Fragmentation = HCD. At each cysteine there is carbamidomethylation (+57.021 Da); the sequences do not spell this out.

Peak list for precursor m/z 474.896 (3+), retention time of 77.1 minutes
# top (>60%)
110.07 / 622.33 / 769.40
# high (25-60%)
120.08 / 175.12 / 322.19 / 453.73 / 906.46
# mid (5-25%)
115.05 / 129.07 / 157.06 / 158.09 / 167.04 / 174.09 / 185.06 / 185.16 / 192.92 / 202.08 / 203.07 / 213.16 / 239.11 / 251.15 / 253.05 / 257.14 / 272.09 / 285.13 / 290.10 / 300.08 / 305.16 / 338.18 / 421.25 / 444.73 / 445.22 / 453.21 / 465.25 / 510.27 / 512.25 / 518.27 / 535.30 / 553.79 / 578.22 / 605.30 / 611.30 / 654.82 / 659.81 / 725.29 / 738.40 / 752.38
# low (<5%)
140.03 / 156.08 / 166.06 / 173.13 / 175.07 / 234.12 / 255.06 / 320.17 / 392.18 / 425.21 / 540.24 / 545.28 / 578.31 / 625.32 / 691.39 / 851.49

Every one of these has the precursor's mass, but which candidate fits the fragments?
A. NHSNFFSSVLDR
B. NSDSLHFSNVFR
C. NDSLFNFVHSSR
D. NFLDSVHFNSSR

Answer: B

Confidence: firm, 99%
Matched peaks:
y1 +R: 175.12
y2 +F: 322.19
y3 +V: 421.25
y4 +N: 535.30
y5 +S: 622.33
y6 +F: 769.40
y7 +H: 906.46
y7^2: 453.73
y8^2 +L: 510.27
y9^2 +S: 553.79
y10^2 +D: 611.30
y11^2 +S: 654.82
b2 +NS: 202.08
y1-17: 158.09
y2-17: 305.16
y4-17: 518.27
y5-17: 605.30
y6-17: 752.38
y7-18^2: 444.73
y7-17^2: 445.22
y9-17^2: 545.28
b2-17: 185.06
b3-17: 300.08
a2: 174.09
int. SD-28: 175.07
int. SD: 203.07
int. LH: 251.15
int. HF-28: 257.14
int. SDS-18: 272.09
int. HF: 285.13
int. SDS: 290.10
int. SLH-18: 320.17
int. SLH: 338.18
int. DSLH: 453.21
imm(H): 110.07
imm(F): 120.08